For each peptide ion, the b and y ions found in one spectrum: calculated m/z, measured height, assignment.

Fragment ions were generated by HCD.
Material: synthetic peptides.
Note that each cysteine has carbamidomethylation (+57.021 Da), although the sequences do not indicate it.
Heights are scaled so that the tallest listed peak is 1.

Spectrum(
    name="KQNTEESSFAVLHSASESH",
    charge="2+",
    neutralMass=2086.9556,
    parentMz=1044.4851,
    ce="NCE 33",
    ions=[(156.077, 1.00, "y_1"), (243.109, 0.59, "y_2"), (257.161, 0.13, "b_2"), (371.204, 0.05, "b_3"), (372.151, 0.09, "y_3"), (459.183, 0.21, "y_4"), (530.221, 0.15, "y_5"), (617.253, 0.40, "y_6"), (730.337, 0.08, "b_6"), (754.311, 0.37, "y_7"), (867.396, 0.23, "y_8"), (1037.501, 0.06, "y_10")]
)

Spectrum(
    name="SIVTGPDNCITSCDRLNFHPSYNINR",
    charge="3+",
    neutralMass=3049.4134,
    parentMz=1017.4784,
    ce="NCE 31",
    ions=[(175.119, 0.16, "y_1"), (201.123, 1.00, "b_2"), (300.192, 0.28, "b_3"), (401.239, 0.10, "b_4"), (500.752, 0.06, "y_8²⁺"), (765.900, 0.17, "y_12²⁺"), (766.384, 0.31, "y_6"), (823.413, 0.05, "y_13²⁺"), (863.437, 0.56, "y_7"), (895.414, 0.06, "b_16²⁺"), (903.429, 0.05, "y_14²⁺"), (946.945, 0.11, "y_15²⁺"), (997.469, 0.27, "y_16²⁺"), (1000.496, 0.14, "y_8"), (1054.010, 0.12, "y_17²⁺"), (1134.026, 0.08, "y_18²⁺"), (1191.047, 0.14, "y_19²⁺"), (1248.561, 0.06, "y_20²⁺"), (1297.087, 0.21, "y_21²⁺"), (1325.598, 0.27, "y_22²⁺"), (1376.122, 0.24, "y_23²⁺")]
)

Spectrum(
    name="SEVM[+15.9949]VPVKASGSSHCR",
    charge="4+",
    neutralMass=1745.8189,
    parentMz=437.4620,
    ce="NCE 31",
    ions=[(175.119, 0.07, "y_1"), (217.082, 0.36, "b_2"), (236.608, 0.05, "y_3²⁺"), (280.124, 0.04, "y_4²⁺"), (316.150, 0.03, "b_3"), (323.640, 0.02, "y_5²⁺"), (330.491, 0.01, "y_9³⁺"), (335.150, 0.07, "y_2"), (352.151, 0.05, "y_6²⁺"), (395.667, 0.08, "y_7²⁺"), (395.865, 0.17, "y_11³⁺"), (428.887, 0.03, "y_12³⁺"), (431.185, 0.08, "y_8²⁺"), (463.186, 0.02, "b_4"), (472.209, 0.10, "y_3"), (477.899, 0.07, "y_13³⁺"), (495.233, 0.43, "y_9²⁺"), (510.922, 0.08, "y_14³⁺"), (544.767, 0.10, "y_10²⁺"), (559.241, 0.09, "y_4"), (562.254, 0.01, "b_5"), (593.293, 1.00, "y_11²⁺"), (642.828, 0.38, "y_12²⁺"), (646.273, 0.03, "y_5"), (703.294, 0.16, "y_6"), (716.345, 0.15, "y_13²⁺"), (790.326, 0.27, "y_7"), (861.363, 0.39, "y_8"), (989.458, 0.15, "y_9"), (1088.527, 0.03, "y_10"), (1185.579, 0.04, "y_11")]
)

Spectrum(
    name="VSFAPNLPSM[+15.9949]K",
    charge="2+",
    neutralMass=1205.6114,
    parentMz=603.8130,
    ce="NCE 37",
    ions=[(147.113, 0.26, "y_1"), (187.108, 0.25, "b_2"), (294.148, 0.14, "y_2"), (334.176, 0.07, "b_3"), (381.180, 0.13, "y_3"), (401.710, 0.26, "y_7²⁺"), (405.213, 0.05, "b_4"), (478.233, 1.00, "y_4"), (591.317, 0.18, "y_5"), (705.360, 0.14, "y_6"), (729.393, 0.02, "b_7"), (802.413, 0.59, "y_7"), (873.450, 0.13, "y_8"), (1020.518, 0.03, "y_9"), (1107.550, 0.03, "y_10")]
)

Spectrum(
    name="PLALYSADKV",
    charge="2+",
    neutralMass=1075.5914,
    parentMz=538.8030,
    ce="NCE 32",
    ions=[(118.086, 0.03, "y_1"), (211.144, 0.74, "b_2"), (246.181, 0.27, "y_2"), (282.181, 0.82, "b_3"), (361.208, 0.17, "y_3"), (395.265, 0.23, "b_4"), (398.216, 0.01, "y_7²⁺"), (432.245, 0.13, "y_4"), (519.277, 0.32, "y_5"), (558.329, 0.08, "b_5"), (645.361, 0.04, "b_6"), (682.341, 0.46, "y_6"), (716.398, 0.01, "b_7"), (795.425, 0.31, "y_7"), (831.425, 0.11, "b_8"), (866.462, 1.00, "y_8"), (959.520, 0.02, "b_9"), (979.546, 0.37, "y_9")]
)

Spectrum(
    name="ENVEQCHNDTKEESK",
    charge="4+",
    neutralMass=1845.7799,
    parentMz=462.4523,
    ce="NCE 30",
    ions=[(147.113, 0.15, "y_1"), (234.145, 0.39, "y_2"), (244.093, 0.09, "b_2"), (310.666, 0.05, "y_5²⁺"), (361.190, 1.00, "y_6²⁺"), (363.187, 0.06, "y_3"), (416.516, 0.10, "y_10³⁺"), (459.202, 0.03, "y_11³⁺"), (475.725, 0.06, "y_8²⁺"), (492.230, 0.32, "y_4"), (502.216, 0.04, "y_12³⁺"), (535.239, 0.05, "y_13³⁺"), (544.254, 0.21, "y_9²⁺"), (620.325, 0.06, "y_5"), (624.270, 0.32, "y_10²⁺"), (752.820, 0.18, "y_12²⁺"), (807.328, 0.04, "b_13²⁺"), (836.400, 0.04, "y_7")]
)

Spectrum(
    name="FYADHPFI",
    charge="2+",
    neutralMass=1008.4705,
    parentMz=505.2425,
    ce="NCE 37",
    ions=[(132.102, 0.25, "y_1"), (279.170, 0.57, "y_2"), (311.139, 0.17, "b_2"), (376.223, 1.00, "y_3"), (513.282, 0.16, "y_4"), (634.262, 0.09, "b_5"), (699.346, 0.40, "y_6"), (731.315, 0.09, "b_6"), (862.409, 0.25, "y_7")]
)

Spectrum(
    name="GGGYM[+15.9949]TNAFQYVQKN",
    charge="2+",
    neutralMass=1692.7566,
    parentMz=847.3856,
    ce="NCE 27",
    ions=[(133.061, 0.03, "y_1"), (172.072, 0.03, "b_3"), (261.156, 1.00, "y_2"), (335.135, 0.17, "b_4"), (389.214, 0.76, "y_3"), (482.170, 0.24, "b_5"), (488.283, 0.53, "y_4"), (583.218, 0.09, "b_6"), (651.346, 0.65, "y_5"), (680.322, 0.05, "y_11²⁺"), (697.261, 0.07, "b_7"), (761.853, 0.05, "y_12²⁺"), (768.298, 0.16, "b_8"), (779.405, 0.36, "y_6"), (781.359, 0.04, "b_14²⁺"), (790.364, 0.05, "y_13²⁺"), (915.367, 0.11, "b_9"), (926.473, 0.57, "y_7"), (997.510, 0.40, "y_8"), (1043.425, 0.15, "b_10"), (1111.553, 0.40, "y_9"), (1206.488, 0.16, "b_11"), (1212.601, 0.54, "y_10"), (1305.557, 0.16, "b_12"), (1359.636, 0.19, "y_11"), (1433.615, 0.11, "b_13")]
)